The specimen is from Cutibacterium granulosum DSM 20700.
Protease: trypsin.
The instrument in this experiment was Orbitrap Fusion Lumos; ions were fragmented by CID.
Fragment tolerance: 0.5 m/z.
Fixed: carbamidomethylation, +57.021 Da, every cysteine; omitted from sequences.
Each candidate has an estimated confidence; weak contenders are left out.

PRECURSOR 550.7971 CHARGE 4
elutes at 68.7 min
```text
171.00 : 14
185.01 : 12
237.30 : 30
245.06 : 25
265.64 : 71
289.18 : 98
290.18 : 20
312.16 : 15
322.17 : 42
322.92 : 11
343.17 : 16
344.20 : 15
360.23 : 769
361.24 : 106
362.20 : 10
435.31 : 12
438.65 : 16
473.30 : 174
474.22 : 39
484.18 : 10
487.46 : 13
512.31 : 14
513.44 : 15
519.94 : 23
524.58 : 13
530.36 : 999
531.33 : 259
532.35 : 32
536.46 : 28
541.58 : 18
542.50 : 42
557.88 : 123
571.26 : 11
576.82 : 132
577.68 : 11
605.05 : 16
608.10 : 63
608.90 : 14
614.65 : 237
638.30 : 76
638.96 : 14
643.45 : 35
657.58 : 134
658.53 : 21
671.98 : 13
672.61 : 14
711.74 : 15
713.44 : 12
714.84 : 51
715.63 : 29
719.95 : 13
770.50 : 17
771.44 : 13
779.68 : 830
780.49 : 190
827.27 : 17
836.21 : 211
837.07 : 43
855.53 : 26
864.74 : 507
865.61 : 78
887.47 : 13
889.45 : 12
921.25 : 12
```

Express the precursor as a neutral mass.
From (m/z − 1.00728) × 4 we get 2199.159 Da.

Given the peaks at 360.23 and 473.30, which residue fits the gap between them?
Here the gap is 113.07, a match for leucine or isoleucine (L/I) with its residue mass of 113.08.

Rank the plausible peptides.
* KPDKELFDQIVDELGIANR: very high

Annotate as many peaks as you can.
289.18 -> y2, 360.23 -> y3, 473.30 -> y4, 237.30 -> y4^2, 530.36 -> y5, 265.64 -> y5^2, 643.45 -> y6, 322.17 -> y6^2, 608.10 -> b10^2, 657.58 -> b11^2, 714.84 -> b12^2, 779.68 -> b13^2, 836.21 -> b14^2, 557.88 -> b14^3, 864.74 -> b15^2, 576.82 -> b15^3, 855.53 -> b15-H2O^2, 614.65 -> y11^2 or b16^3, 361.24 -> y3 M+1, 474.22 -> y4 M+1, 531.33 -> y5 M+1

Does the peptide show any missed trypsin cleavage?
missed=1; after K4.

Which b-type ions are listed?
b10, b11, b12, b13, b14 and b15.

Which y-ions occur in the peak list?
y2, y3, y4, y5 and y6.